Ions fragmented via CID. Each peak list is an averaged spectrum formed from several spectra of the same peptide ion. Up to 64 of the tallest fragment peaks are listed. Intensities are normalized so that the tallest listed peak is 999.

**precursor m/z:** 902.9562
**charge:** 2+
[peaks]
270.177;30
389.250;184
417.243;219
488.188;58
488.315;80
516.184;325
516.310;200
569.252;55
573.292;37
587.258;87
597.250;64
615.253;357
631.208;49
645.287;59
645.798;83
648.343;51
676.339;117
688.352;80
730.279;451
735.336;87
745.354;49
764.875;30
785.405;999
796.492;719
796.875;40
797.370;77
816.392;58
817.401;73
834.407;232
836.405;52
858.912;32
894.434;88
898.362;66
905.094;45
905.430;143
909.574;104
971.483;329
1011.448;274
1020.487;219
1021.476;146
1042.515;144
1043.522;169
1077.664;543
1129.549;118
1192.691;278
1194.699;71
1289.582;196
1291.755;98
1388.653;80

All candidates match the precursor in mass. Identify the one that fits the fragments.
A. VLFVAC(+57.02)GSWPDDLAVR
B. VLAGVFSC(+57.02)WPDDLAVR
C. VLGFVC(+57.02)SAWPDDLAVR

C

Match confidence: confident
Marked peaks:
688.352 → y6
785.405 → y7
971.483 → y8
1042.515 → y9
1129.549 → y10
1289.582 → y11
645.287 → y11++
1388.653 → y12
796.875 → y14++
270.177 → b3
417.243 → b4
516.310 → b5
676.339 → b6
834.407 → b8
1020.487 → b9
745.354 → b7-H2O
816.392 → b8-H2O
389.250 → a4
488.315 → a5
648.343 → a6
894.434 → parent-NH3++
645.798 → y11++ M+1
797.370 → y14++ M+1
1021.476 → b9 M+1
1043.522 → y9 M+1